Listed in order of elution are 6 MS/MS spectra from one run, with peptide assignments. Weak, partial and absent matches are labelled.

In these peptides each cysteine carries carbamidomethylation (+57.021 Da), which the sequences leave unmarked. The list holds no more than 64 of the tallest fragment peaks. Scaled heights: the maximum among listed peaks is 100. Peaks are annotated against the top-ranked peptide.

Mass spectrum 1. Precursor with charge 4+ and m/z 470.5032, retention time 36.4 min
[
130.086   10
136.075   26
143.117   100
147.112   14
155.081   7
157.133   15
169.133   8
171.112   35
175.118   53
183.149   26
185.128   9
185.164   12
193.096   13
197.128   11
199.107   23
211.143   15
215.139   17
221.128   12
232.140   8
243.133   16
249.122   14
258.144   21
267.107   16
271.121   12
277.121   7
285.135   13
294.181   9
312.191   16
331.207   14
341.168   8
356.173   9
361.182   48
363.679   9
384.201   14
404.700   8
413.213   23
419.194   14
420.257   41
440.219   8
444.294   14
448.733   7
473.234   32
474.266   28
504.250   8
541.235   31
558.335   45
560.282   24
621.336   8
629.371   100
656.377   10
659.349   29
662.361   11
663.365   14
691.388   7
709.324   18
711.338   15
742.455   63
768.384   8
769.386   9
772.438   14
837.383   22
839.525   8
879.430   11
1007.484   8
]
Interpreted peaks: -
Proposed sequence: no peptide assigned

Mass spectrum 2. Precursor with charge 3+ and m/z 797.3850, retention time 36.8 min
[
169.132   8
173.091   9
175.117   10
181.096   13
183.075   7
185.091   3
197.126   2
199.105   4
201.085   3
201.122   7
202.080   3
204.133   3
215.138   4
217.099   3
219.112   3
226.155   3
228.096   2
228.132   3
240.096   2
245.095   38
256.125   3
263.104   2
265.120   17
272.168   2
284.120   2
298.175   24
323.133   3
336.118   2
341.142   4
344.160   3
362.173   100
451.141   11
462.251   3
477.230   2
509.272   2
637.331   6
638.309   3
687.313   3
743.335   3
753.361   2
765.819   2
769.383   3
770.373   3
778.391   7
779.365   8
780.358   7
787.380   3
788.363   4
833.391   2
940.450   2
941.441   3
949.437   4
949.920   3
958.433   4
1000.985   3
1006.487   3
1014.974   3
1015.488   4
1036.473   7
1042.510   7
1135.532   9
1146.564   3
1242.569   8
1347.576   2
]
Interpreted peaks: -
Proposed sequence: unidentified

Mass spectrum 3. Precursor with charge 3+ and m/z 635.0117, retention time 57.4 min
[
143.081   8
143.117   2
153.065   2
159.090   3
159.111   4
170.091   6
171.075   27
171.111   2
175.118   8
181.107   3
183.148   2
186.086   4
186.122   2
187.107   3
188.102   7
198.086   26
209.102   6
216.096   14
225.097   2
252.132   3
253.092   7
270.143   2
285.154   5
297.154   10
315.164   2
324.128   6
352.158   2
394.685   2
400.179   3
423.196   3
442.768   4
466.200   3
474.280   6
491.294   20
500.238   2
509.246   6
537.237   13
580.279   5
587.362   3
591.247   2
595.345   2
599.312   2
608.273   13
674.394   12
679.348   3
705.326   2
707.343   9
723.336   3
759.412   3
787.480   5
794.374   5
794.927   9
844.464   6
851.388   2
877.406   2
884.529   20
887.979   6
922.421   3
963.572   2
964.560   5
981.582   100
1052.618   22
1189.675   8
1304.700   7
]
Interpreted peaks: -
Proposed sequence: no confident match

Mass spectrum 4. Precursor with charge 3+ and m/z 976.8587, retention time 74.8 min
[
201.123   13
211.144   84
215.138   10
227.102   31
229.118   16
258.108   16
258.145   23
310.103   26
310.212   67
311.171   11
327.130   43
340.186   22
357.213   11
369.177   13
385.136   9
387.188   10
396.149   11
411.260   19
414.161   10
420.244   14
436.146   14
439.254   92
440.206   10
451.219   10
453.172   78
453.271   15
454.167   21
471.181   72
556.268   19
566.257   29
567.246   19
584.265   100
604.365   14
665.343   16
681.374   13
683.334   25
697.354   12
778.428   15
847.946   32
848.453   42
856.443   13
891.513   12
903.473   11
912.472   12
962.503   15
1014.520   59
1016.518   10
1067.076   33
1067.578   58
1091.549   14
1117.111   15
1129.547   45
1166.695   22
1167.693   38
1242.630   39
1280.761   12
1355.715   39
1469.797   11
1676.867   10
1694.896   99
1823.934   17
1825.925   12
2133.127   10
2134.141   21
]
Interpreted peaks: -
Proposed sequence: no confident match

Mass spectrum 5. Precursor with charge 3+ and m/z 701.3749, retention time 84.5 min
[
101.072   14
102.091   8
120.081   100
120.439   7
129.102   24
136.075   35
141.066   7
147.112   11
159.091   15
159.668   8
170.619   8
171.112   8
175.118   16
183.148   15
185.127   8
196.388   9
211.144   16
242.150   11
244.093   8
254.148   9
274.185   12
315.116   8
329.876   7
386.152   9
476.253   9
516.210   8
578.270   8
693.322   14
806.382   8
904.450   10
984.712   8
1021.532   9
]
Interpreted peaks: -
Proposed sequence: unknown

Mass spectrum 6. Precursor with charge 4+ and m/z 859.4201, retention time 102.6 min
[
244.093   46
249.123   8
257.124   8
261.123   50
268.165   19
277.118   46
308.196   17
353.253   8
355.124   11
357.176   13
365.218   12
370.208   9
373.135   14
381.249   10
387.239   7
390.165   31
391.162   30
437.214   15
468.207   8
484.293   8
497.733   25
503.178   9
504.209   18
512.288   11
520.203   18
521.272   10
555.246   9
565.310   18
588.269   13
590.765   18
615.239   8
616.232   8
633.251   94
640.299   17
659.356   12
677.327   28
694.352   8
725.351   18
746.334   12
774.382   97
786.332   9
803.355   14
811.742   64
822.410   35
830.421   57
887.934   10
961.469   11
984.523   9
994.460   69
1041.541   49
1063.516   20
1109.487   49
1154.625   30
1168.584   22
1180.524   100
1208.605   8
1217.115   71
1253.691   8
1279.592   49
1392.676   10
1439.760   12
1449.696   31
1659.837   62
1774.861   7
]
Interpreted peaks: -
Proposed sequence: no peptide assigned

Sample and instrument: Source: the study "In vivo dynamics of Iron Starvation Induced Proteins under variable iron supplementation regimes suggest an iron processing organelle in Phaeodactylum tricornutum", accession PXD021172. Organism of origin: Phaeodactylum tricornutum. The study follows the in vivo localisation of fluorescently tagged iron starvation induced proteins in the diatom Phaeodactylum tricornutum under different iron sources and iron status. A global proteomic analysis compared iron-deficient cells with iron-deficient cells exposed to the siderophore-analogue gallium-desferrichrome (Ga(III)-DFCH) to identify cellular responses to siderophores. Sample conditions: material: cells. Digestion protease: trypsin. Tandem mass spectra were obtained on Q Exactive Plus.